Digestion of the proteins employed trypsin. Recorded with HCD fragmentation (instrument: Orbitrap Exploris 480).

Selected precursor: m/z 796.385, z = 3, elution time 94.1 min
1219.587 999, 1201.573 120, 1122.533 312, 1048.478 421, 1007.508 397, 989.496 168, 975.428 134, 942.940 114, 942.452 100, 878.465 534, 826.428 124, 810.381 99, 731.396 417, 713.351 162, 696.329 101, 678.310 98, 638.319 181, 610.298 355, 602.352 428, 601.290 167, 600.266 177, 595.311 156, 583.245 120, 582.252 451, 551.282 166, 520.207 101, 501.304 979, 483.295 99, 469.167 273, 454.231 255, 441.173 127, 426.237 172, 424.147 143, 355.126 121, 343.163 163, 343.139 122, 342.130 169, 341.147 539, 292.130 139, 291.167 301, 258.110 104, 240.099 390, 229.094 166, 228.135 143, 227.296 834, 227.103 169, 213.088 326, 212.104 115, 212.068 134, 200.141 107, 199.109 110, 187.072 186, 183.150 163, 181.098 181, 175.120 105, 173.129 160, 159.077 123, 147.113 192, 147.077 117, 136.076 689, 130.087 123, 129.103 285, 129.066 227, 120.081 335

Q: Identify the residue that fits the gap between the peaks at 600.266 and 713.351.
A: That is a gap of 113.085, so it matches leucine or isoleucine (L/I) (residue mass 113.084).

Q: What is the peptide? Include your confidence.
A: EQDNLLLNNNPDEFETPLGSK
P(correct): 0.99

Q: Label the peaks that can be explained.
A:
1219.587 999 [y11], 1201.573 120 [y11-H2O], 1122.533 312 [y10], 1048.478 421 [?], 1007.508 397 [y9], 989.496 168 [y9-H2O], 975.428 134 [?], 942.940 114 [?], 942.452 100 [?], 878.465 534 [y8], 826.428 124 [b7], 810.381 99 [?], 731.396 417 [y7], 713.351 162 [b6], 696.329 101 [b6-NH3], 678.310 98 [?], 638.319 181 [?], 610.298 355 [y11^2], 602.352 428 [y6], 601.290 167 [y11-H2O^2], 600.266 177 [b5], 595.311 156 [?], 583.245 120 [?], 582.252 451 [b5-H2O], 551.282 166 [?], 520.207 101 [?], 501.304 979 [y5], 483.295 99 [y5-H2O], 469.167 273 [b4-H2O], 454.231 255 [?], 441.173 127 [int. NNPD], 426.237 172 [?], 424.147 143 [?], 355.126 121 [b3-H2O], 343.163 163 [int. DNL], 343.139 122 [int. NNN], 342.130 169 [int. PDE], 341.147 539 [?], 292.130 139 [?], 291.167 301 [y3], 258.110 104 [b2], 240.099 390 [b2-H2O], 229.094 166 [int. NN], 228.135 143 [int. NL], 227.296 834 [?], 227.103 169 [?], 213.088 326 [int. PD], 212.104 115 [int. NP], 212.068 134 [?], 200.141 107 [int. NL-CO], 199.109 110 [int. TP], 187.072 186 [?], 183.150 163 [?], 181.098 181 [int. TP-H2O], 175.120 105 [?], 173.129 160 [?], 159.077 123 [?], 147.113 192 [y1], 147.077 117 [?], 136.076 689 [?], 130.087 123 [y1-NH3], 129.103 285 [y1-H2O], 129.066 227 [?], 120.081 335 [immonium F]